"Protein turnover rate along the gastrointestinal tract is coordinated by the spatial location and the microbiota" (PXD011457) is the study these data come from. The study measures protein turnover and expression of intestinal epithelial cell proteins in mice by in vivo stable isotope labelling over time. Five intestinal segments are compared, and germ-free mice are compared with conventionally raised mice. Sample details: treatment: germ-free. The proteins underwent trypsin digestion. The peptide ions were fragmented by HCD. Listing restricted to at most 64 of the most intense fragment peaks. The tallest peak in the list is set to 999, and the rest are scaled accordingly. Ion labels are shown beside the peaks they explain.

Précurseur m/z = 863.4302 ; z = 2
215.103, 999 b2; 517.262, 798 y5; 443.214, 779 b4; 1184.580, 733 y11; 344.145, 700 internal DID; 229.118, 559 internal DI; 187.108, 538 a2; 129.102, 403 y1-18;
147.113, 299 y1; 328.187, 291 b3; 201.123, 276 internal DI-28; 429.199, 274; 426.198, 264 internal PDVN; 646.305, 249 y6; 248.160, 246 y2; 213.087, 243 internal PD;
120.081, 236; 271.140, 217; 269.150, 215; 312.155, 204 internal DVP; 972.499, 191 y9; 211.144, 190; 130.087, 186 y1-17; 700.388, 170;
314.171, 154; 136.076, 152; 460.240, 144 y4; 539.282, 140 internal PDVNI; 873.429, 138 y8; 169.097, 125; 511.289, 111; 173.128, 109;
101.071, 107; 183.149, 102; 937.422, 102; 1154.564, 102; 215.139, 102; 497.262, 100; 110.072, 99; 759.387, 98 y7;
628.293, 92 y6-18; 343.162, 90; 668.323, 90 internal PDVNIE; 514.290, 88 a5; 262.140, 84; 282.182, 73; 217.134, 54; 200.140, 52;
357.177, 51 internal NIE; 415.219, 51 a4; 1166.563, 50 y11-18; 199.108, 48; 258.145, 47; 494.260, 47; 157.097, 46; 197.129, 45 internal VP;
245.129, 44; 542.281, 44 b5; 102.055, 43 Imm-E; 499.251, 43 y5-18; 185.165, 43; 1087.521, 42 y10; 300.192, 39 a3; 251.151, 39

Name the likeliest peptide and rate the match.
VDIDVPDVNIEGPDTK [0.99]

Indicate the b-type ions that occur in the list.
b2, b3, b4 and b5.